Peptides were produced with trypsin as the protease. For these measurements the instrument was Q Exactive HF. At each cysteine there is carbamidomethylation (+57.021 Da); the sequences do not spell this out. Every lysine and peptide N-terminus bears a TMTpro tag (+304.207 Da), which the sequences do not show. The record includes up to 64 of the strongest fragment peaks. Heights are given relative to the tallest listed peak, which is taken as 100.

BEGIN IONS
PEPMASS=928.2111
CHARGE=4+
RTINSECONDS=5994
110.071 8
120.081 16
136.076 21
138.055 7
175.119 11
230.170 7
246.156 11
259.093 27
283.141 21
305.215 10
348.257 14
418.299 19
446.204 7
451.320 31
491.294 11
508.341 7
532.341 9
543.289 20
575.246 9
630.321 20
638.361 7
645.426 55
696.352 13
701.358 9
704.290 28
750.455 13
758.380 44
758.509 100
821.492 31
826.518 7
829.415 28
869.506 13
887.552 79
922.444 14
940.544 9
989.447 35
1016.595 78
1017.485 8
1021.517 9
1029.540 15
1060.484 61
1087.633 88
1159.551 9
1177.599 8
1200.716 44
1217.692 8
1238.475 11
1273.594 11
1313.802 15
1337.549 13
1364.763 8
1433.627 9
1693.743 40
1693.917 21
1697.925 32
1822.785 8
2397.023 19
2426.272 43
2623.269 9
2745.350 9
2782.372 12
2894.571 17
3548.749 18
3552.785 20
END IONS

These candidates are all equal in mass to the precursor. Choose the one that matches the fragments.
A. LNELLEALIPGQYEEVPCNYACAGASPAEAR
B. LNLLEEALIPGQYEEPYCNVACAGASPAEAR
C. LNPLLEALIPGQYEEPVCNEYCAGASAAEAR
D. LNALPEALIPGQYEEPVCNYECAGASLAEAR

LNLLEEALIPGQYEEPYCNVACAGASPAEAR, choice B. Matches (b and y ions) = 19 for A, 24 for B, 4 for C and 4 for D.

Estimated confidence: 0.99
Peak identities:
* 136.076 = Y immonium
* 175.119 = y1
* 246.156 = y2
* 259.093 = int EE
* 283.141 = int PGQ
* 305.215 = intact tag
* 418.299 = b1
* 446.204 = int PGQY
* 532.341 = b2
* 543.289 = y5
* 575.246 = int PGQYE
* 630.321 = y6
* 645.426 = b3
* 701.358 = y7
* 704.290 = int PGQYEE
* 758.380 = y8
* 758.509 = b4
* 829.415 = y9
* 887.552 = b5
* 989.447 = y10
* 1016.595 = b6
* 1060.484 = y11
* 1087.633 = b7
* 1159.551 = y12
* 1200.716 = b8
* 1273.594 = y13
* 1313.802 = b9
* 1433.627 = y14
* 1693.743 = y16
* 1822.785 = y17
* 2397.023 = y22